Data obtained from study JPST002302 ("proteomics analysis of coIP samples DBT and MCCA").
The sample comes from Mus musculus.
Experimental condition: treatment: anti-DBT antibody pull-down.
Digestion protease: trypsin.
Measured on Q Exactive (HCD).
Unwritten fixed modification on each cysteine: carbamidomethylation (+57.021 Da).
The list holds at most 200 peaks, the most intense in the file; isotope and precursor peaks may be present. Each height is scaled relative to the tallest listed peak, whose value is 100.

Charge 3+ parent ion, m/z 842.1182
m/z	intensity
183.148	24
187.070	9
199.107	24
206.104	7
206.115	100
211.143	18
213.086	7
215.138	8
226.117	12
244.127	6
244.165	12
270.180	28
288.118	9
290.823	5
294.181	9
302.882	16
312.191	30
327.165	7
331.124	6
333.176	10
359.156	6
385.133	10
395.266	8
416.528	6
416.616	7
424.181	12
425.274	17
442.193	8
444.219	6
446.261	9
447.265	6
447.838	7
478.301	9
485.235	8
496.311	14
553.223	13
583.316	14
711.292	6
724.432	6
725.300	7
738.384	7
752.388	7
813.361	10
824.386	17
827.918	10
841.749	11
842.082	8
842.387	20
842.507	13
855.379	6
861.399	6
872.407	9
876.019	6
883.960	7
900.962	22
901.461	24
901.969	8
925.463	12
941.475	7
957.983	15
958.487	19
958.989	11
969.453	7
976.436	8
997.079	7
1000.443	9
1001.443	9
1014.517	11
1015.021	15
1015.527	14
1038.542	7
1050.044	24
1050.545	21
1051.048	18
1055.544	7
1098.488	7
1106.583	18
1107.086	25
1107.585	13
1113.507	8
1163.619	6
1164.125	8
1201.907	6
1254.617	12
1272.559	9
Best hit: TPILAINPIDRPGEPENLHIADK at M+1
Confidence: fairly confident, 85%
Could also be: something else, doubtful, 15%
Elemental formula: C112H183N31O35
Theoretical neutral mass: 2522.3493 Da
Taxon: Mus musculus
Observed mass: 2523.333 Da (M+1 peak)
Fragment annotation:
333.176: y3+
446.261: y4+
583.316: y5+
738.384: y13++
900.962: y16++
957.983: y17++
1014.517: y18++
1050.044: y19++
1106.583: y20++
199.107: b2+
312.191: b3+
425.274: b4+
496.311: b5+
244.127: y2-H2O+
294.181: b3-H2O+
478.301: b5-H2O+
395.266: int. PILA
901.461: y16++ iso1
901.969: y16++ iso2
958.487: y17++ iso1
958.989: y17++ iso2
1015.021: y18++ iso1
1015.527: y18++ iso2
1050.545: y19++ iso1
1051.048: y19++ iso2
1107.086: y20++ iso1
1107.585: y20++ iso2